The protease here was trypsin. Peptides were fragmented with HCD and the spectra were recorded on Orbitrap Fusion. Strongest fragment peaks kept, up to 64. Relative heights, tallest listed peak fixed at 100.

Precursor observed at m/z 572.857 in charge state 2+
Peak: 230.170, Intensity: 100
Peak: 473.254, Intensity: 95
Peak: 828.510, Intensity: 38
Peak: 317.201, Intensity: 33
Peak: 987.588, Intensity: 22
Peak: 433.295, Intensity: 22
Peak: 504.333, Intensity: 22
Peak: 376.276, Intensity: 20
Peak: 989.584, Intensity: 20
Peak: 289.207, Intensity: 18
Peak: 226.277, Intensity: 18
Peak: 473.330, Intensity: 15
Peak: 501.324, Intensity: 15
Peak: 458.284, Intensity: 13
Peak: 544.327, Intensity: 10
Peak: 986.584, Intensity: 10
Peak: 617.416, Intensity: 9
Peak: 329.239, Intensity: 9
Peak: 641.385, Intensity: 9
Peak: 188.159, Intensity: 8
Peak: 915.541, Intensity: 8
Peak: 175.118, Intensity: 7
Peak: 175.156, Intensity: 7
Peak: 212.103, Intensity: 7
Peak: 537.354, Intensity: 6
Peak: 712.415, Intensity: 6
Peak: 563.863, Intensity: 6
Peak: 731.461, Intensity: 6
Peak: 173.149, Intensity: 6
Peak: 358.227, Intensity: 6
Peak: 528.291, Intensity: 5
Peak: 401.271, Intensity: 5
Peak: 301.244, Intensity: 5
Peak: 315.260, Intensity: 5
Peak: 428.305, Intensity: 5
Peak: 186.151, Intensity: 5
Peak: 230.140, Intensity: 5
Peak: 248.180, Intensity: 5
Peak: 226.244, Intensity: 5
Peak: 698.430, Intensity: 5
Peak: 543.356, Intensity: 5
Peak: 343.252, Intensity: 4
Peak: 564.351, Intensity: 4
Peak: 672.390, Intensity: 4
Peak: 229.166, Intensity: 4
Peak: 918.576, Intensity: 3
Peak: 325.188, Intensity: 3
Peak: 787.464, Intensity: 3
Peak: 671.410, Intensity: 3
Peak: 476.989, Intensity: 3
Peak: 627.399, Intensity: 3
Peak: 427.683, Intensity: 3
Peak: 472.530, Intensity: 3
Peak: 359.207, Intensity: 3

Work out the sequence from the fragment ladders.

The precursor is at m/z 572.857, its charge is 2+, and its neutral mass is 1143.699 Da.

From the C-terminus, the y series, with water plus one proton (19.018) as its origin:
y1 376.276: +357.258 = K(+229.16)
y2 433.295: +57.019 = G
y3 504.333: +71.038 = A
y4 617.416: +113.083 = L/I
y5 731.461: +114.045 = N
y6 828.510: +97.049 = P
Delta (MH+ - last y): 316.20 = S with the terminal +229.16

b series, N-terminal end first, starting from the mass of a proton (1.007):
b1 317.201: +316.194 = S with the terminal +229.16
b3 528.291: +211.090 = a gap that could be N + P
b4 641.385: +113.094 = L/I
b5 712.415: +71.030 = A
Between the last b ion and the whole peptide (MH+ - H2O): 414.28 = a gap that could be G + K(+229.16)

The matching peptide is (+229.16)-SPNLAGK(+229.16); 1143.702 Da is its calculated mass. The masses do not tell L from I, so that choice is not read from the ladders.

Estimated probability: 0.99
Marked peaks: 230.170 -> tag ion, 289.207 -> a(1), 317.201 -> b(1), 325.188 -> int PNL, 376.276 -> y(1), 433.295 -> y(2), 504.333 -> y(3), 528.291 -> b(3), 617.416 -> y(4), 641.385 -> b(4), 712.415 -> b(5), 731.461 -> y(5), 828.510 -> y(6)